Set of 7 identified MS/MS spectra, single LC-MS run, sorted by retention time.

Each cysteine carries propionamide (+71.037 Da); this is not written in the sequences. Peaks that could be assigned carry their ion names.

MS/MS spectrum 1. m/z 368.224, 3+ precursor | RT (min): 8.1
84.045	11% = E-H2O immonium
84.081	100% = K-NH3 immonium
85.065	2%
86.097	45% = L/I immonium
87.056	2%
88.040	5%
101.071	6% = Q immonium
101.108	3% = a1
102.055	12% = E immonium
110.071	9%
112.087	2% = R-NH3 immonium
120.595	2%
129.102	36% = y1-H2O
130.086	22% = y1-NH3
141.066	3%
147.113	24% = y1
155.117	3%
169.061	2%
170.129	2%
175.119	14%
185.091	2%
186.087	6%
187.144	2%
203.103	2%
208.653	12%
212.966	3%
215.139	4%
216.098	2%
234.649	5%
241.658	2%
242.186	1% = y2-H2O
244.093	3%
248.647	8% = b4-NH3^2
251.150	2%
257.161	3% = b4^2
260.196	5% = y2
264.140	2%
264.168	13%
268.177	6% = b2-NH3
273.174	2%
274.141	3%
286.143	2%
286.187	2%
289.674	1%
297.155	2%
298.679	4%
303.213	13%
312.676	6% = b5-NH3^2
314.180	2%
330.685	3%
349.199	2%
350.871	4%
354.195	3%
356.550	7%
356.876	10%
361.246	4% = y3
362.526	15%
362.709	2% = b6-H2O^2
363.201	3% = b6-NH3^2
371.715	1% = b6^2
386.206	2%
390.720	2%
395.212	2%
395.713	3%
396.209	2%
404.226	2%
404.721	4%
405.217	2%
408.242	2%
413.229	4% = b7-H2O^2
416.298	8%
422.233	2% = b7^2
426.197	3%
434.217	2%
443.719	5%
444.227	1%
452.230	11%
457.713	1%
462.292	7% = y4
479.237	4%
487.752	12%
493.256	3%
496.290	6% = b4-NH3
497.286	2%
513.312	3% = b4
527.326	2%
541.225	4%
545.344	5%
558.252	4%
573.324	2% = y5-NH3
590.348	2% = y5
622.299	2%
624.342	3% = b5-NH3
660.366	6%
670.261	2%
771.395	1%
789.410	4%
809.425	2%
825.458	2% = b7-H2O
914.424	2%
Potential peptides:
1. KRVEQTTLK 99%
Calculated monoisotopic mass: 1101.6506 Da
Backbone bonds with an ion: 5 of 8

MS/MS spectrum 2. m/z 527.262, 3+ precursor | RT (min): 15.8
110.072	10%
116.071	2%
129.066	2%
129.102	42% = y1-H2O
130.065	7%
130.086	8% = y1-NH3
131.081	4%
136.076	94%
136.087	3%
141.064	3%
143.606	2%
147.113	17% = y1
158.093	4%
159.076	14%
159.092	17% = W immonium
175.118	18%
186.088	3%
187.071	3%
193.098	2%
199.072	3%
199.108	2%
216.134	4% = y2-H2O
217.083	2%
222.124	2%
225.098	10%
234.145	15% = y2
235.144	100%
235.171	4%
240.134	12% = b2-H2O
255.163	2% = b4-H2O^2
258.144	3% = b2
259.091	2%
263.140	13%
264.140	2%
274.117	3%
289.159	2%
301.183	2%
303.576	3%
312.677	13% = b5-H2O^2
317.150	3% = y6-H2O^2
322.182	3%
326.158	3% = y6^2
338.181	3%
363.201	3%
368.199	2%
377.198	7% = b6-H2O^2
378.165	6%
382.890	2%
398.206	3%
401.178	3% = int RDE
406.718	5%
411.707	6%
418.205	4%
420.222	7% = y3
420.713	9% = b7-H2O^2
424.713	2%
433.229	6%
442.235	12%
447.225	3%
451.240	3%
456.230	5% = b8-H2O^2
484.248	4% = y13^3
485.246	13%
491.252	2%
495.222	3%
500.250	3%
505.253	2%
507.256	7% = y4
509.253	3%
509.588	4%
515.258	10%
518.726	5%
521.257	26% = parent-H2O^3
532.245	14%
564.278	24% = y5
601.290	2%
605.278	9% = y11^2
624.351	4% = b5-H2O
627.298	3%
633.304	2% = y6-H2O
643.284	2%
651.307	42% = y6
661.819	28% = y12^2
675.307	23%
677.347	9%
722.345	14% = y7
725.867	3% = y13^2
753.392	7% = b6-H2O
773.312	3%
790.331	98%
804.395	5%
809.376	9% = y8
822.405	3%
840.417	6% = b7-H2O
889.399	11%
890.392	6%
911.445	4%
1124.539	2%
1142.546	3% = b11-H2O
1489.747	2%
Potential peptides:
1. EKIRDESASGSWSK 99%
Calculated monoisotopic mass: 1578.7638 Da
Backbone bonds with an ion: 11 of 13

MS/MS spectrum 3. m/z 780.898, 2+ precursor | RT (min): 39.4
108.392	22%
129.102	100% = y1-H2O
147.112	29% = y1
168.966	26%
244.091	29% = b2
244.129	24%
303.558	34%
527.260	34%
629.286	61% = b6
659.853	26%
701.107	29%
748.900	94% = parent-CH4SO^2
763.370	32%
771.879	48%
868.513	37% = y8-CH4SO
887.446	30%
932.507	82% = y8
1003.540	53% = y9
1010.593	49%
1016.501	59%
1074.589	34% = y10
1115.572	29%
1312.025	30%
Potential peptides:
1. DQDKAAPEM(ox)VSLLK 90%
Calculated monoisotopic mass: 1559.7865 Da
Backbone bonds with an ion: 5 of 13

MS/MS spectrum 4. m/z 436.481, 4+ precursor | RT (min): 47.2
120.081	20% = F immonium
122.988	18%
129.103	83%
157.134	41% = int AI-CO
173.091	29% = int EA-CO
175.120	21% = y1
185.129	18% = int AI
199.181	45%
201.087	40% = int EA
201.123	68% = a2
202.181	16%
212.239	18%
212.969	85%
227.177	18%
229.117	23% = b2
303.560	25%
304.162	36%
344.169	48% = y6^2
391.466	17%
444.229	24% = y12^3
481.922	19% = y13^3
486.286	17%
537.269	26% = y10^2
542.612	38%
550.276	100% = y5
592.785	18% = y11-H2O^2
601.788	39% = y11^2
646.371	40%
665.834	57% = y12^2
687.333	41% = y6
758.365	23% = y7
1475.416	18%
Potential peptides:
1. VEAIKEALMAHGFGNR 99%
Calculated monoisotopic mass: 1741.8934 Da
Backbone bonds with an ion: 9 of 15

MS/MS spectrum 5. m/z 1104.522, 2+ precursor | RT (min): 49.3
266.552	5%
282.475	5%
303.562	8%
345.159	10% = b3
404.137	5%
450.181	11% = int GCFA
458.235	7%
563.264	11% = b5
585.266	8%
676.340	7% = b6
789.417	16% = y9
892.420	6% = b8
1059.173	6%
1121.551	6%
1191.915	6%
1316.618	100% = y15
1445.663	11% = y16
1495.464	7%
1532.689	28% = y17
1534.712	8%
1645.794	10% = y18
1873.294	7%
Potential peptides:
1. IGCFALSEPGNGSDAGAAATTAR 90%
Calculated monoisotopic mass: 2207.0277 Da
Backbone bonds with an ion: 6 of 22

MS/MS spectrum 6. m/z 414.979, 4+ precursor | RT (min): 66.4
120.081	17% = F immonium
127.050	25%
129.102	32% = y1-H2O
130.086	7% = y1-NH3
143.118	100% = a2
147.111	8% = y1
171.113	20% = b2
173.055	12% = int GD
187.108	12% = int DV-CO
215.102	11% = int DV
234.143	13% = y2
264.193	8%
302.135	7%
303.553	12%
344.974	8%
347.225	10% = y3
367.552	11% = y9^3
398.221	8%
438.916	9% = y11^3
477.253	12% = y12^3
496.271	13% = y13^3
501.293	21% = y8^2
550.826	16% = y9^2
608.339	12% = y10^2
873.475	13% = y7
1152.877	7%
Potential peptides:
1. GLGDVDVKELFHISK 99%
Calculated monoisotopic mass: 1655.8883 Da
Backbone bonds with an ion: 10 of 14

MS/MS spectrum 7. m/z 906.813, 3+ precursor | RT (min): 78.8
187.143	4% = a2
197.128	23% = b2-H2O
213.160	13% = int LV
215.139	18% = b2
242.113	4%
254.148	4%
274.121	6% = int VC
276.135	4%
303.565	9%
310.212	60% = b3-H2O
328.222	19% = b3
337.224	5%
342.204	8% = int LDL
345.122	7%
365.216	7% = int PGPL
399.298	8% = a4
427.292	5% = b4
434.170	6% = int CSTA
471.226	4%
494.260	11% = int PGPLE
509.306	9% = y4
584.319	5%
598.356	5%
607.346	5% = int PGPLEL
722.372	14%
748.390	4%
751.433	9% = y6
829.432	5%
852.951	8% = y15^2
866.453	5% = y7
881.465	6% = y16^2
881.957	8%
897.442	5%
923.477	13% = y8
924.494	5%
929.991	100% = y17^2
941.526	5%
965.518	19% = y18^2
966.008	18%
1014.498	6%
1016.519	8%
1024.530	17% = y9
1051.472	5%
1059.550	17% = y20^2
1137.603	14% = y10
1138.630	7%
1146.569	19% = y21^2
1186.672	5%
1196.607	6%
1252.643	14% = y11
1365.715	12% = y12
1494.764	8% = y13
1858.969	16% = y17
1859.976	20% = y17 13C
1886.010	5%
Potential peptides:
1. LTLVCSTAPGPLELDLTGDLESFKK 99%
Calculated monoisotopic mass: 2717.4197 Da
Backbone bonds with an ion: 17 of 24

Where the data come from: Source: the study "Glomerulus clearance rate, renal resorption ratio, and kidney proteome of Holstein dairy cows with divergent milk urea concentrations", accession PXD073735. Sample: Bos taurus. Sample details: strain: German Holstein; material: kidney cortex and medulla; medium: total mixed ration, 15% crude protein. The proteins underwent trypsin digestion. These spectra were measured on Q Exactive HF.